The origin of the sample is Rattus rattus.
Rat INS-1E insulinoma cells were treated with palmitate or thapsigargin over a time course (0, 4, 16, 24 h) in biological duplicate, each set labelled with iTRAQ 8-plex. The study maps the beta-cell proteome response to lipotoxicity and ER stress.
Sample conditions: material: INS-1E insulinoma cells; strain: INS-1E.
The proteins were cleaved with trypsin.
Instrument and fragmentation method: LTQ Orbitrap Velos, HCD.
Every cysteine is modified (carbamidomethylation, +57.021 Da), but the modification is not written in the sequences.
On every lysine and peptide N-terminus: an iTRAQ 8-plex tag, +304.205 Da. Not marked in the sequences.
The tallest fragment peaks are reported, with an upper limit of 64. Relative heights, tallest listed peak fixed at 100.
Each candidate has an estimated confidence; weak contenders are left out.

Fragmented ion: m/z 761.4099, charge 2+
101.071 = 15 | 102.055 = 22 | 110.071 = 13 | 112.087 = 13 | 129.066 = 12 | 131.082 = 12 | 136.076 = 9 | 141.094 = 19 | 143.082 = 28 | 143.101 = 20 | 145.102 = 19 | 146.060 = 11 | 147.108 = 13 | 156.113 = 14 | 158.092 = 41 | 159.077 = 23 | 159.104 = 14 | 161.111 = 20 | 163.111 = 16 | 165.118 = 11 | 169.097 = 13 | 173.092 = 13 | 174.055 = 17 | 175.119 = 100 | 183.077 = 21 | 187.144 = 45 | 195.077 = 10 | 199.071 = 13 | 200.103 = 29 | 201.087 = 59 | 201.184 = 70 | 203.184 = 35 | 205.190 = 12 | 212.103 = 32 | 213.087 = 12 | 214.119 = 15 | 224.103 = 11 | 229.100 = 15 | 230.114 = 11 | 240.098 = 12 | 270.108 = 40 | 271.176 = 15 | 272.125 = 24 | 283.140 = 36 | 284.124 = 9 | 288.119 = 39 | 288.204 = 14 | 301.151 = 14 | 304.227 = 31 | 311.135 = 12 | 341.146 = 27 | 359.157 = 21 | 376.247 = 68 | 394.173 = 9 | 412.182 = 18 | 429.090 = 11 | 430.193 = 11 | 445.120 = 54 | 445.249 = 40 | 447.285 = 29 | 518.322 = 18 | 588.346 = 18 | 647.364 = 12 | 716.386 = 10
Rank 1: AAAESAEAQTIR (prob. 99%)
Mods: only the fixed ones
Formula: C56[13C]7H108N19[15N]O23
Precursor error: -3.2 ppm
Explained intensity: 38%
Cleavages seen: 7 of 11
Residues whose order the peaks leave open: S5-E7, A8-T10
Fragment ions: 175.119 [y1]; 288.204 [y2]; 588.346 [y5]; 376.247 [b1]; 447.285 [b2]; 518.322 [b3]; 647.364 [b4]; 158.092 [y1-NH3]; 271.176 [y2-NH3]; 716.386 [b5-H2O]; 270.108 [int AES-H2O]; 272.125 [int AAE]; 283.140 [int AQT-H2O]; 288.119 [int AES]; 301.151 [int AQT]; 359.157 [int AAES]; 430.193 [int EAQT]; 101.071 [immonium Q]; 102.055 [immonium E]; 112.087 [immonium R-NH3]